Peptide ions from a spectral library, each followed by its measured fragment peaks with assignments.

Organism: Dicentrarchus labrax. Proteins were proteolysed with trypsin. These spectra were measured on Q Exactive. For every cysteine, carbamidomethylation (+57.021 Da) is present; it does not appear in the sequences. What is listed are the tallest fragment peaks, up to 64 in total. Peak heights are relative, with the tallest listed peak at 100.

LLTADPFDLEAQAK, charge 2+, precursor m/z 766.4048
110.071	7	?
120.081	27	Imm-F
129.102	15	y1-H2O
130.086	9	y1-NH3
133.043	4	?
136.076	26	?
143.118	8	?
145.097	11	int. TA-CO
147.113	11	y1
152.107	4	?
155.082	5	int. TA-H2O
159.092	10	?
173.092	20	int. TA
175.119	7	?
185.165	11	?
187.144	6	int. LT-CO
199.180	82	a2
200.103	5	int. AQ
201.123	5	y2-NH3
213.160	5	?
215.139	12	int. LT
217.134	10	?
218.150	8	y2
227.175	50	b2
233.165	11	?
261.159	15	?
268.166	5	?
283.349	4	?
288.118	27	int. TAD
310.212	14	b3-H2O
328.223	18	b3
346.209	5	y3
353.254	4	?
360.155	19	int. DPF
381.249	5	b4-H2O
383.191	6	?
401.203	11	int. LTAD
417.245	24	y4
475.181	7	int. DPFD
496.275	13	b5-H2O
504.258	5	?
509.763	15	y9^2+
514.287	7	b5
546.289	18	y5
556.276	6	?
567.277	7	y10^2+
602.281	10	int. PFDLE
659.370	20	y6
673.315	7	int. PFDLEA
774.397	23	y7
801.374	8	?
859.387	4	?
872.410	7	?
917.484	6	?
921.466	16	y8
1018.520	100	y9
1085.477	5	?
1086.185	4	?
1087.480	6	?
1115.609	5	?
1133.547	20	y10
1156.501	5	?
1204.577	11	y11
1305.636	16	y12
Estimated probability: 99%

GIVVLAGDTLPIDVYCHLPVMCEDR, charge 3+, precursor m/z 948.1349
197.129	6	int. PV
199.072	7	?
199.144	10	int. VV
211.144	8	int. LP
213.160	9	int. IV
215.139	5	int. TL
216.098	46	?
217.134	6	?
225.160	24	?
242.150	8	int. LAG
245.129	8	?
256.093	7	int. GDT-H2O
270.181	87	b3
274.103	10	int. GDT
284.197	9	int. VLA
290.146	8	y2
313.224	5	?
326.171	20	int. PID
327.130	6	?
338.244	9	?
341.218	15	int. VLAG
341.254	12	a4
345.140	8	int. AGDT
355.270	6	?
369.177	7	?
369.250	37	b4
383.265	13	int. VVLA
395.265	5	?
397.245	5	?
412.293	5	?
425.239	6	int. PIDV
426.308	7	?
440.214	8	?
440.286	15	?
454.303	10	?
454.340	11	a5
458.224	9	?
482.334	9	b5
508.350	6	?
525.378	6	?
579.219	6	y4
615.321	35	?
710.257	14	y5
743.415	9	?
857.396	5	?
885.391	11	?
906.381	100	y7
952.428	34	y15^2+
976.486	7	?
998.479	14	?
1009.476	6	?
1019.463	22	y8
1145.522	7	y19^2+
1146.022	11	y19^2+ 13C
1156.523	24	y9
1181.037	10	y20^2+
1237.578	7	y21^2+
1316.558	23	y10
1455.694	8	?
1479.616	23	y11
1480.621	23	y11 13C
1578.692	9	y12
1693.718	13	y13
1903.855	41	y15
Estimated probability: 99%

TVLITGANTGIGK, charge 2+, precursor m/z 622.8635
86.097	100	Imm-L/I
101.071	6	?
120.081	2	?
128.107	2	?
129.102	9	y1-H2O
130.086	4	y1-NH3
131.118	33	?
147.113	9	y1
159.076	2	int. TG
173.128	57	a2
187.072	2	?
187.144	2	int. IT-CO
199.180	19	int. LI-CO
201.123	61	b2
204.134	6	y2
208.097	5	?
214.155	3	?
215.139	6	int. IT
216.098	2	int. NT
218.150	6	?
225.123	13	?
227.175	7	int. LI
230.113	2	int. TGA
241.081	3	?
242.150	21	?
243.134	3	?
258.108	3	?
269.185	4	?
302.098	3	?
314.207	31	b3
317.218	3	y3
328.223	3	int. LIT
331.233	10	?
356.108	4	?
358.160	2	?
374.240	7	y4
413.130	2	?
427.291	3	b4
431.141	3	?
442.265	3	?
460.276	6	?
475.287	8	y5
484.215	3	?
526.215	2	?
542.172	3	?
544.224	5	?
557.274	6	?
573.360	9	?
589.329	4	y6
597.300	3	?
598.285	2	?
655.256	3	?
660.366	3	y7
673.266	4	?
688.388	6	?
717.387	17	y8
759.424	7	?
818.435	40	y9
874.451	8	?
931.521	12	y10
985.486	4	?
1003.493	16	?
1044.605	10	y11
1114.524	5	?
Estimated probability: 99%

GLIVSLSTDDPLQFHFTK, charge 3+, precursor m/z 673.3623
143.081	8	?
143.118	57	a2
147.113	19	y1
157.133	8	?
159.091	11	?
171.076	11	?
171.113	29	b2
173.128	44	?
175.119	16	?
183.112	7	?
183.149	8	?
185.165	30	?
187.107	10	?
189.087	11	?
199.180	16	?
201.123	59	?
213.122	7	?
213.159	17	?
227.175	11	?
228.134	9	?
229.118	30	?
239.175	13	?
248.160	12	y2
255.145	17	?
258.144	8	?
272.172	11	?
282.180	13	?
284.196	33	b3
285.134	9	?
286.103	8	?
288.154	8	int. SLS
332.109	9	int. TDD
339.201	11	int. PLQ
353.217	12	?
357.212	7	?
383.264	7	b4
395.228	15	y3
414.196	6	?
419.139	18	int. STDD
490.243	16	?
509.280	11	y8^2+
532.287	32	y4
547.265	100	?
595.277	7	?
614.312	8	?
646.333	83	?
679.354	23	y5
718.849	13	?
735.268	8	?
735.325	6	?
759.417	42	?
790.393	11	y6-NH3
807.411	11	y6
818.402	10	y14^2+
917.475	10	?
1017.552	72	y8
1132.575	11	y9
1133.584	13	y9 13C
1145.582	39	?
1247.602	12	y10
1248.611	13	y10 13C
1258.665	20	?
1435.674	20	y12
1770.971	7	?
Estimated probability: 90%